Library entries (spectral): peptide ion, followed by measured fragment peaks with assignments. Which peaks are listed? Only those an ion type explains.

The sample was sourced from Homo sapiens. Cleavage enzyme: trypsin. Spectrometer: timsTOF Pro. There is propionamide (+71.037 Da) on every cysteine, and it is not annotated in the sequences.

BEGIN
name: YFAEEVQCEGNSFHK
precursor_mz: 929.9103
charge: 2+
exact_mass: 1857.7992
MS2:
(992.425) 100 (y8+)
(739.330) 91 (b6+)
(1120.486) 90 (y9+)
(689.339) 83 (y6+)
(640.262) 80 (b5+)
(774.842) 67 (y13++)
(1219.548) 65 (y10+)
(921.394) 58 (precursor-NH3++)
(818.379) 53 (y7+)
(511.221) 49 (b4+)
(311.142) 41 (b2+)
(283.146) 36 (a2+)
(848.881) 34 (y14++ isotope)
(1348.588) 34 (y11+)
(382.177) 34 (b3+)
(867.388) 33 (b7+)
(1103.459) 31 (y9-NH3+)
(711.333) 31 (a6+)
(920.905) 30 (precursor-H2O++)
(518.272) 28 (y4+)
(431.241) 26 (y3+)
(848.372) 25 (y14++)
(610.285) 24 (y10++)
(284.170) 22 (y2+)
(330.133) 22 (int. AEE)
(612.268) 20 (a5+)
(477.200) 20 (int. FAEE)
(632.316) 17 (y5+)
(483.226) 16 (a4+)
END
Conf.: 0.99

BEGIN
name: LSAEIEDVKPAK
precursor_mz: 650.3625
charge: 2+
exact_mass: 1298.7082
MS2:
(786.436) 100 (y7+)
(899.516) 46 (y8+)
(401.205) 35 (b4+)
(1028.563) 34 (y9+)
(657.394) 34 (y6+)
(315.203) 33 (y3+)
(443.298) 31 (y4+)
(1099.598) 31 (y10+)
(542.365) 28 (y5+)
(550.305) 21 (y10++)
(593.821) 19 (y11++)
(1186.629) 19 (y11+)
(373.210) 19 (a4+)
(288.120) 16 (int. SAE)
(514.790) 13 (y9++)
(768.423) 13 (y7-H2O+)
(758.361) 13 (b7+)
(383.191) 12 (b4-H2O+)
(486.293) 11 (a5+)
(514.290) 9 (b5+)
(254.151) 8 (b3-H2O+)
(450.264) 8 (y8++)
(358.162) 8 (int. IED)
(487.205) 5 (int. EIED)
END
Conf.: 0.99